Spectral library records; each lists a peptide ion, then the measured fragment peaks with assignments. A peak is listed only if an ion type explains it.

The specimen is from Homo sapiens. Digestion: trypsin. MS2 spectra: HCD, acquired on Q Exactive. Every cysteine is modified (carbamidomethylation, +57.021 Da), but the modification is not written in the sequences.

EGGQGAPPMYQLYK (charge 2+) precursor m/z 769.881
129.104 362 y1-18
136.077 175 immonium Y
147.115 104 y1
243.111 124 internal-GGQ
354.142 117 b4-18
411.167 251 b5-18
482.201 83 b6-18
520.271 116 y8^2
551.310 50 y4
617.280 66 internal-PPMYQ
714.382 54 y5
942.491 109 y7
1039.537 999 y8
1110.564 67 y9
1167.602 115 y10
Match confidence: 99%